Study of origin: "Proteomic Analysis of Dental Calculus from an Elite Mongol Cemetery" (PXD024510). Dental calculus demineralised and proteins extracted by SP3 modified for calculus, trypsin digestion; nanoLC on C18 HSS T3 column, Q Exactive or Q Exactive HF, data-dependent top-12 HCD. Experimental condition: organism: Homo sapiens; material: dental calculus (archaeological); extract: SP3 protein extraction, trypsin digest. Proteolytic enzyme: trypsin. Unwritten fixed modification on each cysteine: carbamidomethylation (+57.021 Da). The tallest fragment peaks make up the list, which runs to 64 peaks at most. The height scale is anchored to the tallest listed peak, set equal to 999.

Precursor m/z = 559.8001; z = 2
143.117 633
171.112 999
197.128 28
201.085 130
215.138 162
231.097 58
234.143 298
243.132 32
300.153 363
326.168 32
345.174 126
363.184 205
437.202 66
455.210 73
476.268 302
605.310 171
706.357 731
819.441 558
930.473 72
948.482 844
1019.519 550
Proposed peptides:
- VAELTEIESK | very high
Molecular formula: C48H83N11O19
Matched intensity: 97%
Observed mass: 1117.586 Da
Stretches of unproven order: S9-K10
Fragment ions: 143.117 [a2], 171.112 [b2], 197.128 [internal-LT-H2O], 201.085 [internal-AE], 215.138 [internal-LT], 231.097 [internal-TE], 234.143 [y2], 243.132 [internal-EL], 300.153 [b3], 345.174 [y3-H2O], 363.184 [y3], 476.268 [y4], 605.310 [y5], 706.357 [y6], 819.441 [y7], 930.473 [y8-H2O], 948.482 [y8], 1019.519 [y9]